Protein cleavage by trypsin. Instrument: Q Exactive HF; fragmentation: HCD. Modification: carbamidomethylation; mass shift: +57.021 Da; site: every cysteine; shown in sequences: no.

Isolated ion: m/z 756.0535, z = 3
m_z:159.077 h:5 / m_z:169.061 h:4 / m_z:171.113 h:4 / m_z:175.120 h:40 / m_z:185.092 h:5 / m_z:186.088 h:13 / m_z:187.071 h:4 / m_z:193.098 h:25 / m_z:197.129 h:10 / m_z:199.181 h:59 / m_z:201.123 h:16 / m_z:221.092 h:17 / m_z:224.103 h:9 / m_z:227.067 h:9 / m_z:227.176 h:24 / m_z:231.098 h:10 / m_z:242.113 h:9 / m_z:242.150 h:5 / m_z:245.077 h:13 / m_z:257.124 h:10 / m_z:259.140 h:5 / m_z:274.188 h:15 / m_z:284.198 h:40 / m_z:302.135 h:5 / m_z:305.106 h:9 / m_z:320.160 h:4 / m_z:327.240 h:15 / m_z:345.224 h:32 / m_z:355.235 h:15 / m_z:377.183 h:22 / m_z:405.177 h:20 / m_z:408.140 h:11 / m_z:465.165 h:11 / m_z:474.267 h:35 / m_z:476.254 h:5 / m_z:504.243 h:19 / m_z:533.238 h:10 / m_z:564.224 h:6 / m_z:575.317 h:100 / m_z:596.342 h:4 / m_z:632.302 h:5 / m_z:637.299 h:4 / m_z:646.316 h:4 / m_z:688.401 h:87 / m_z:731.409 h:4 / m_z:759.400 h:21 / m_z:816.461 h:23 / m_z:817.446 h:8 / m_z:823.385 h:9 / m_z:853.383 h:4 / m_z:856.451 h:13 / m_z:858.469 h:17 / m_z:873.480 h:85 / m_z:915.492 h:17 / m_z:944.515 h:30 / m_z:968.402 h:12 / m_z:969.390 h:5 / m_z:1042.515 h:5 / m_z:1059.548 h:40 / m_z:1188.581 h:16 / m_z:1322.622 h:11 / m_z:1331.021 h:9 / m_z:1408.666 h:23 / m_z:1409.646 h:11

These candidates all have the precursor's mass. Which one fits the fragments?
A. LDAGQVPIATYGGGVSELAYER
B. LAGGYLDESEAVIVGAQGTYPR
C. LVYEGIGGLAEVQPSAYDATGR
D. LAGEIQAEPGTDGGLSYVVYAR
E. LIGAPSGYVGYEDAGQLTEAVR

E - LIGAPSGYVGYEDAGQLTEAVR.

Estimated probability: 0.99
Peak annotations: 575.317 (y(5)), 688.401 (y(6)), 873.480 (y(8)), 199.181 (a(2)), 284.198 (b(3)), 175.120 (y(1)), 1059.548 (y(10)), 474.267 (y(4)), 345.224 (y(3)), 944.515 (y(9)), 193.098 (GY-CO internal), 227.176 (b(2)), 816.461 (y(7)), 1408.666 (y(13)), 377.183 (GYVG internal), 759.400 (b(8)), 405.177 (PSGY internal), 504.243 (PSGYV internal), 858.469 (b(9)), 221.092 (GY internal), 915.492 (b(10)), 1188.581 (y(11)), 355.235 (b(4)), 327.240 (a(4)), 274.188 (y(2)), 186.088 (GQ internal), 245.077 (ED internal), 856.451 (y(8)-NH3), 465.165 (GYED internal), 1322.622 (b(13)), 408.140 (YED internal), 231.098 (TE internal), 257.124 (AGQ internal), 242.113 (PSG internal), 224.103 (PSG-H2O internal), 227.067 (ED-H2O internal), 242.150 (QL internal), 302.135 (TEA internal), 1042.515 (y(10)-NH3), 185.092 (PS internal), 159.077 (DA-CO internal), 171.113 (IG internal), 731.409 (a(8)), 320.160 (GYV internal), 187.071 (DA internal), 596.342 (b(7))